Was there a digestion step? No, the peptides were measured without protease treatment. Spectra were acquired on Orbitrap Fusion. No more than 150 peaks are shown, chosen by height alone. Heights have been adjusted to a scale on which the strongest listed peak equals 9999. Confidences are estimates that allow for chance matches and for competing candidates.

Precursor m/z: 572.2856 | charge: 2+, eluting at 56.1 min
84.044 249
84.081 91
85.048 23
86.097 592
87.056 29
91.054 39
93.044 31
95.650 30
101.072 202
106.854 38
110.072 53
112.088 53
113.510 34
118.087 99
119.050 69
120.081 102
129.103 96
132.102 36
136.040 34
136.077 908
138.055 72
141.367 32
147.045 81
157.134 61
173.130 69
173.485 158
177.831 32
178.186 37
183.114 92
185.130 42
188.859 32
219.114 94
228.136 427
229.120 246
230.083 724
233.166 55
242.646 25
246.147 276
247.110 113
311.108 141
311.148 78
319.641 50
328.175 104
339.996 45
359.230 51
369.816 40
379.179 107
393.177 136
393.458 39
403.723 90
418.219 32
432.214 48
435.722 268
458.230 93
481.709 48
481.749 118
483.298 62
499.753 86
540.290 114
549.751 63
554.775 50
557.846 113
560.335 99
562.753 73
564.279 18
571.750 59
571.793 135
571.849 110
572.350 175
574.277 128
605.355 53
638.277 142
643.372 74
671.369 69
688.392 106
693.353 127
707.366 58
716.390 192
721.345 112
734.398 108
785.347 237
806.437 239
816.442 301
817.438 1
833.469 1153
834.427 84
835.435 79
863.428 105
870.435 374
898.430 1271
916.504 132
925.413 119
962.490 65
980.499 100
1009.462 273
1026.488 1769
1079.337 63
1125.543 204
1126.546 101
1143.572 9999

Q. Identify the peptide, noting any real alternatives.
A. YM[+15.9949]GNRFIQV [0.99]

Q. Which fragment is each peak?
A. 118.087: y1 +V, 246.147: y2 +Q, 359.230: y3 +I, 833.469: y7, 980.499: y8 +M[+15.9949], 311.108: b2 +YM[+15.9949], 638.277: b5 +GNR, 319.641: b5 2+, 785.347: b6 +F, 393.177: b6 2+, 898.430: b7 +I, 1026.488: b8 +Q, 228.136: y2-H2O, 229.120: y2-NH3, 816.442: y7-NH3, 916.504: y8-CH4SO, 247.110: b2-CH4SO, 574.277: b5-CH4SO, 721.345: b6-CH4SO, 834.427: b7-CH4SO, 962.490: b8-CH4SO, 1009.462: b8-NH3, 870.435: a7, 540.290: p-CH4SO 2+, 1143.572: p, 328.175: internal-GNR, 84.044: imm. Q-NH3, 86.097: imm. L/I, 87.056: imm. N, 101.072: imm. Q, 112.088: imm. R-NH3, 120.081: imm. F, 136.077: imm. Y, 85.048: imm. Q-NH3 isotope, 817.438: y7-NH3 isotope, 835.435: b7-CH4SO isotope